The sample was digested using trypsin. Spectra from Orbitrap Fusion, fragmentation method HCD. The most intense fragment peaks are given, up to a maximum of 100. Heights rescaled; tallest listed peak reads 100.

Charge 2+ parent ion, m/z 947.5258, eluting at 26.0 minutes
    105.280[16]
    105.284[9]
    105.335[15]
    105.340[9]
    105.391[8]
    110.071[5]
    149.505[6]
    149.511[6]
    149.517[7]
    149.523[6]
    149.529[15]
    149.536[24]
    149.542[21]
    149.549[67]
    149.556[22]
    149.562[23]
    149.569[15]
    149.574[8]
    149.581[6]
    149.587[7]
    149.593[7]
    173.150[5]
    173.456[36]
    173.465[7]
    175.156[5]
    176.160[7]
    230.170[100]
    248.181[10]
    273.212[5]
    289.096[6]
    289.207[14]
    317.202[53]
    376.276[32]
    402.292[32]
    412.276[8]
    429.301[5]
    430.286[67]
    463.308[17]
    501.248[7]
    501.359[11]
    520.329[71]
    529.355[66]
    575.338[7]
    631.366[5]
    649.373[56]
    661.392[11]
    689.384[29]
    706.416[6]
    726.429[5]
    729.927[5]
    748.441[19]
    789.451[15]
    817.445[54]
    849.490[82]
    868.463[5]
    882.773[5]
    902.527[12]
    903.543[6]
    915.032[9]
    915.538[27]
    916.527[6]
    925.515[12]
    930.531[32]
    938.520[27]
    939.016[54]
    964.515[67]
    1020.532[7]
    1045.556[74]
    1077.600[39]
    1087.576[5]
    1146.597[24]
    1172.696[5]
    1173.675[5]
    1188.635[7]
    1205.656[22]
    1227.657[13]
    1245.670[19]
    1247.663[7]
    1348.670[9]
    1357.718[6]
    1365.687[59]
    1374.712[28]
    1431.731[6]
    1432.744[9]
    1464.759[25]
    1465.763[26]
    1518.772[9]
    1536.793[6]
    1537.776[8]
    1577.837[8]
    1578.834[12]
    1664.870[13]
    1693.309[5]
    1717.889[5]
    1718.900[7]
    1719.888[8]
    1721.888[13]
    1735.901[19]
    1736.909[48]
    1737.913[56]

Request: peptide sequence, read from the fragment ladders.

The precursor m/z of 947.5258 at charge 2+ translates to a neutral mass of 1893.037 Da.

y ions in order from the C-terminus, measured from water plus a proton (19.018):
y1 376.276: +357.258 = K(+229.16)
y2 463.308: +87.032 = S
y3 520.329: +57.021 = G
y4 649.373: +129.044 = E
y5 748.441: +99.068 = V
y6 849.490: +101.049 = T
y7 964.515: +115.025 = D
y8 1077.600: +113.085 = L/I
y9 1205.656: +128.056 = Q
y10 1365.687: +160.031 = C(+57.02)
y11 1464.759: +99.072 = V
y12 1577.837: +113.078 = L/I
The gap from the last y ion to the whole peptide (MH+) is 316.21, which corresponds to S with the terminal +229.16

b series, N-terminal residue first, counted from a proton (1.007):
b1 317.202: +316.195 = S with the terminal +229.16
b2 430.286: +113.084 = L/I
b3 529.355: +99.069 = V
b4 689.384: +160.029 = C(+57.02)
b5 817.445: +128.061 = Q
b6 930.531: +113.086 = L/I
b7 1045.556: +115.025 = D
b8 1146.597: +101.041 = T
b9 1245.670: +99.073 = V
b10 1374.712: +129.042 = E
b11 1431.731: +57.019 = G
b12 1518.772: +87.041 = S
Last b ion to whole peptide (MH+, less water): 357.26 = K(+229.16)

The matched sequence, [+229.1629]-SIVC[+57.0215]QIDTVEGSK[+229.1629], has a theoretical mass of 1893.028 Da. The ladders do not distinguish L from I.

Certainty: 99%
Ion assignments: intact tag 230.170, y_6 849.490, b_7 1045.556, y_3 520.329, b_2 430.286, y_7 964.515, b_3 529.355, y_10 1365.687, y_4 649.373, b_5 817.445, parent-17^2 939.016, b_1 317.202, y_8 1077.600, b_6 930.531, a_2 402.292, y_1 376.276, b_4 689.384, b_10 1374.712, parent-18^2 938.520, y_11 M+1 1465.763, y_11 1464.759, b_8 1146.597, y_9 1205.656, b_9 1245.670, y_5 748.441, y_2 463.308, a_5 789.451, a_1 289.207, b_9-18 1227.657, y_12 M+1 1578.834, a_6 902.527, a_3 501.359, a_4 661.392, b_11 M+1 1432.744, y_10-17 1348.670, b_12 1518.772, y_12 1577.837, b_2-18 412.276, int. IVC[+57.0215]Q 501.248, y_9-17 1188.635, b_11 1431.731, int. C[+57.0215]Q 289.096, y_4-18 631.366